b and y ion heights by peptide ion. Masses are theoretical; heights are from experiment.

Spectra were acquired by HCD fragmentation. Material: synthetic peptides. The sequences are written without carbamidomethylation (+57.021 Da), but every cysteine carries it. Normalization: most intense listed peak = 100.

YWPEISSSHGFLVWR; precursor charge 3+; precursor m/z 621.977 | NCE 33
1. 175.119,60.3 (y1)
2. 350.150,35.7 (b2)
3. 457.753,16.5 (y7 2+)
4. 588.301,47.7 (y10 2+)
5. 644.844,57.3 (y11 2+)
6. 709.365,34.8 (y12 2+)
7. 757.891,85.6 (y13 2+)
8. 777.441,87.0 (y6)
9. 914.500,45.1 (y7)
10. 1001.532,58.9 (y8)
11. 1088.564,37.2 (y9)
12. 1175.596,100.0 (y10)
13. 1288.680,29.0 (y11)

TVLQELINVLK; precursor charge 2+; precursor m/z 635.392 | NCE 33
1. 147.113,14.0 (y1)
2. 201.123,100.0 (b2)
3. 260.197,13.9 (y2)
4. 314.207,12.8 (b3)
5. 359.265,7.2 (y3)
6. 442.266,3.4 (b4)
7. 473.308,34.0 (y4)
8. 478.792,3.1 (y8 2+)
9. 571.309,4.3 (b5)
10. 586.392,26.1 (y5)
11. 684.393,2.3 (b6)
12. 699.476,29.8 (y6)
13. 828.519,85.0 (y7)
14. 956.578,46.2 (y8)
15. 1069.662,76.0 (y9)

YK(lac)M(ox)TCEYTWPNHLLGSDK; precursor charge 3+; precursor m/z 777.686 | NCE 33
1. 147.113,15.8 (y1)
2. 260.142,3.1 (y5 2+)
3. 262.140,7.6 (y2)
4. 364.187,38.5 (b2)
5. 385.214,5.2 (y7 2+)
6. 406.193,21.4 (y4)
7. 442.235,2.4 (y8 2+)
8. 490.762,19.5 (y9 2+)
9. 511.222,8.9 (b3)
10. 519.277,24.0 (y5)
11. 583.801,8.2 (y10 2+)
12. 612.270,4.7 (b4)
13. 632.361,18.1 (y6)
14. 715.857,3.7 (y12 2+)
15. 769.420,16.6 (y7)
16. 780.378,2.7 (y13 2+)
17. 883.463,11.3 (y8)
18. 980.516,100.0 (y9)
19. 1166.595,22.9 (y10)
20. 1267.643,14.2 (y11)
21. 1430.706,7.2 (y12)
22. 1559.749,4.5 (y13)

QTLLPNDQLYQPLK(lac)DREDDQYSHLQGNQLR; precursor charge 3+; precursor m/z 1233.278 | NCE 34
1. 175.119,32.5 (y1)
2. 230.114,100.0 (b2)
3. 288.203,12.3 (y2)
4. 343.198,76.2 (b3)
5. 416.262,9.3 (y3)
6. 456.282,7.8 (b4)
7. 483.267,8.1 (y8 2+)
8. 587.326,14.5 (y5)
9. 715.385,22.7 (y6)
10. 828.469,16.5 (y7)
11. 929.943,30.5 (y15 2+)
12. 965.528,22.5 (y8)
13. 1052.560,20.0 (y9)
14. 1087.515,7.5 (y17 2+)
15. 1192.583,37.9 (y19 2+)
16. 1215.623,9.5 (y10)
17. 1256.612,23.2 (y20 2+)
18. 1338.144,32.8 (y21 2+)
19. 1343.682,78.3 (y11)
20. 1394.686,14.1 (y22 2+)
21. 1458.708,66.3 (y12)
22. 1458.715,66.3 (y23 2+)
23. 1516.229,6.5 (y24 2+)
24. 1573.250,9.8 (y25 2+)
25. 1573.735,27.3 (y13)
26. 1621.777,72.9 (y26 2+)
27. 1678.319,11.4 (y27 2+)

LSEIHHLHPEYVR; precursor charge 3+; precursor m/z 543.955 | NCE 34
1. 175.119,45.2 (y1)
2. 201.123,15.4 (b2)
3. 274.187,2.7 (y2)
4. 330.166,9.4 (b3)
5. 332.177,31.7 (y5 2+)
6. 400.706,6.5 (y6 2+)
7. 437.251,19.6 (y3)
8. 443.250,1.2 (b4)
9. 484.259,1.5 (b8 2+)
10. 525.778,27.9 (y8 2+)
11. 566.293,14.9 (y4)
12. 580.309,4.9 (b5)
13. 594.307,36.1 (y9 2+)
14. 650.849,10.5 (y10 2+)
15. 663.346,100.0 (y5)
16. 678.838,3.1 (b11 2+)
17. 715.370,15.8 (y11 2+)
18. 717.368,18.6 (b6)
19. 758.886,38.7 (y12 2+)
20. 800.405,54.2 (y6)
21. 830.452,3.1 (b7)
22. 913.489,42.1 (y7)
23. 967.511,3.5 (b8)
24. 1050.548,35.5 (y8)
25. 1187.607,4.3 (y9)

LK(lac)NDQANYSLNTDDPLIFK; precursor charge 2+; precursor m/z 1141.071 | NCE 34
1. 147.113,22.9 (y1)
2. 294.181,36.4 (y2)
3. 314.207,38.4 (b2)
4. 407.265,14.8 (y3)
5. 428.250,10.1 (b3)
6. 520.349,2.6 (y4)
7. 543.277,12.9 (b4)
8. 617.402,100.0 (y5)
9. 671.336,3.6 (b5)
10. 732.429,13.2 (y6)
11. 742.373,3.3 (b6)
12. 770.388,3.3 (y13 2+)
13. 847.456,4.6 (y7)
14. 856.416,8.4 (b7)
15. 948.504,6.8 (y8)
16. 1019.479,4.1 (b8)
17. 1062.547,16.1 (y9)
18. 1175.631,13.4 (y10)
19. 1262.663,21.9 (y11)
20. 1425.726,8.8 (y12)
21. 1539.769,8.0 (y13)
22. 1610.806,8.1 (y14)

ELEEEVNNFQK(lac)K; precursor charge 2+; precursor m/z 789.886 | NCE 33
1. 147.113,33.8 (y1)
2. 243.134,47.1 (b2)
3. 347.229,66.3 (y2)
4. 372.177,20.7 (b3)
5. 475.287,35.4 (y3)
6. 501.219,7.4 (b4)
7. 622.356,36.1 (y4)
8. 630.262,7.8 (b5)
9. 736.399,34.9 (y5)
10. 850.442,100.0 (y6)
11. 949.510,63.8 (y7)
12. 1078.553,50.1 (y8)
13. 1207.595,46.7 (y9)
14. 1336.638,28.4 (y10)

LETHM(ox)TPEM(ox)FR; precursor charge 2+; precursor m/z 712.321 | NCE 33
1. 175.119,28.2 (y1)
2. 243.134,51.4 (b2)
3. 322.187,10.9 (y2)
4. 344.182,7.0 (b3)
5. 469.223,7.2 (y3)
6. 481.241,43.1 (b4)
7. 540.734,55.7 (y8 2+)
8. 551.731,4.0 (b9 2+)
9. 591.258,34.4 (y9 2+)
10. 628.276,21.3 (b5)
11. 655.779,5.1 (y10 2+)
12. 695.318,100.0 (y5)
13. 729.324,18.0 (b6)
14. 796.366,92.7 (y6)
15. 943.401,61.6 (y7)
16. 955.419,3.7 (b8)
17. 1080.460,7.4 (y8)
18. 1181.508,7.0 (y9)